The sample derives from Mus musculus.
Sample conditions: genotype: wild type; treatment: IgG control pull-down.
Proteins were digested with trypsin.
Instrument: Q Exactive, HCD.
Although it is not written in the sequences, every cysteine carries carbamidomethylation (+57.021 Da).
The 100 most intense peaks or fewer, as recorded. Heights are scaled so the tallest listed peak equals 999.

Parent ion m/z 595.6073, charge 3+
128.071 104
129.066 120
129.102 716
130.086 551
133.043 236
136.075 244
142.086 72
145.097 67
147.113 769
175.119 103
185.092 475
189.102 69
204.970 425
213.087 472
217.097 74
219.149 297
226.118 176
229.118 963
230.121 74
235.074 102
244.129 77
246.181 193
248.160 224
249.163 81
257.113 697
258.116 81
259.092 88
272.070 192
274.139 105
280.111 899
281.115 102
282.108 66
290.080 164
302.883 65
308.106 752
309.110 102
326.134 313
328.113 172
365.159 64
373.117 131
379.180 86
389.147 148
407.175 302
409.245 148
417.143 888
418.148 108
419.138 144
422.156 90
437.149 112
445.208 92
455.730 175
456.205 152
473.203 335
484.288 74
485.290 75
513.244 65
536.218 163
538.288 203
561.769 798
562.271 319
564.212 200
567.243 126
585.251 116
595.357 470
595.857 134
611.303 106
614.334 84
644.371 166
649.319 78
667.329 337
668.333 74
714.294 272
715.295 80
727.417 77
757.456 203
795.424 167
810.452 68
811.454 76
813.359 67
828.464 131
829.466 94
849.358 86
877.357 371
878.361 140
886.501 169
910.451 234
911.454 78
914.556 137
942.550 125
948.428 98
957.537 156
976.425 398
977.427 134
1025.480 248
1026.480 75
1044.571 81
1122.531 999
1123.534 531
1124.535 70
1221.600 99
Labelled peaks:
147.113 → y1+
246.181 → y2+
409.245 → y3+
538.288 → y4+
667.329 → y5+
795.424 → y6+
910.451 → y7+
455.730 → y7++
1025.480 → y8+
513.244 → y8++
1122.531 → y9+
561.769 → y9++
1221.600 → y10+
611.303 → y10++
128.071 → b1+
257.113 → b2+
417.143 → b3+
564.212 → b4+
129.102 → y1-H2O+
130.086 → y1-NH3+
649.319 → y5-H2O+
229.118 → a2+
389.147 → a3+
536.218 → a4+
185.092 → int(PD-CO)
213.087 → int(PD)
244.129 → int(DK)
259.092 → int(EE)
272.070 → int(EC-H2O)
280.111 → int(CF-CO)
290.080 → int(EC)
308.106 → int(CF)
328.113 → int(PDD)
407.175 → int(CFV)
419.138 → int(ECF-H2O)
422.156 → int(EEY)
437.149 → int(ECF)
585.251 → int(PDDKE)
714.294 → int(PDDKEE)
133.043 → imm C(cam)
136.075 → imm Y
230.121 → a2+ isotope
258.116 → b2+ isotope
281.115 → int(CF-CO) isotope
309.110 → int(CF) isotope
418.148 → b3+ isotope
562.271 → y9++ isotope
668.333 → y5+ isotope
715.295 → int(PDDKEE) isotope
911.454 → y7+ isotope
1026.480 → y8+ isotope
1123.534 → y9+ isotope
1124.535 → y9+ 2nd isotope
Top candidate: [Delta:H(2)C(2)]-TECFVPDDKEEYVK (90%)
Calculated mass: 1783.7975 Da
Precursor mass error: +1.5 ppm
Share of listed intensity explained: 69%
Cleavages seen: 13 of 13
Residues whose order the peaks leave open: none